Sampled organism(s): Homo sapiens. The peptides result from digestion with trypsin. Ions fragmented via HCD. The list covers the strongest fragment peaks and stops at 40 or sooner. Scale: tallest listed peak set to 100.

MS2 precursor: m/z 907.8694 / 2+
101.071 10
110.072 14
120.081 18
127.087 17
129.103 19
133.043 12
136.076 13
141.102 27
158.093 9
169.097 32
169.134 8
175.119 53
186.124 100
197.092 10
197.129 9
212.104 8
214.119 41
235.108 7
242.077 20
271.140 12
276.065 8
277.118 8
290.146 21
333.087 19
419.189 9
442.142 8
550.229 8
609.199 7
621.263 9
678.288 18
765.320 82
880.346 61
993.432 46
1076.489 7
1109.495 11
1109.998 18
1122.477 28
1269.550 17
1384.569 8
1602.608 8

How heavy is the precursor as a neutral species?
Result 1813.724 Da; calc: (m/z − 1.00728) × 2.

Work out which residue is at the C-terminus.
Arginine [R].

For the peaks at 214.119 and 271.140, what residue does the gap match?
Observed difference: 57.021. Matching residue: glycine (G). Residue mass: 57.021.

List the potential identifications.
1. NVGC[Carbamidomethyl]DFEIDSGAMEDR (99%)

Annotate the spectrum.
120.081 imm F, 133.043 imm C(cam), 158.093 y1-NH3+, 175.119 y1+, 186.124 a2+, 197.092 b2-NH3+, 214.119 b2+, 271.140 b3+, 276.065 C[Carbamidomethyl]D internal, 277.118 FE internal, 290.146 y2+, 333.087 GC[Carbamidomethyl]D internal, 419.189 y3+, 550.229 y4+, 621.263 y5+, 678.288 y6+, 765.320 y7+, 880.346 y8+, 993.432 y9+, 1122.477 y10+, 1269.550 y11+, 1384.569 y12+

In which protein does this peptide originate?
A disintegrin and metalloproteinase with thrombospondin motifs 7 (ADAMTS7, Q9UKP4), residues 671 to 686.

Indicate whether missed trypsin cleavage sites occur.
No, none.

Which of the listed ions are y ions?
y1, y2, y3, y4, y5, y6, y7, y8, y9, y10, y11 and y12.

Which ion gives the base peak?
m/z 186.124 represents a2+, namely the first 2 residues (NV), charge 1+, minus CO.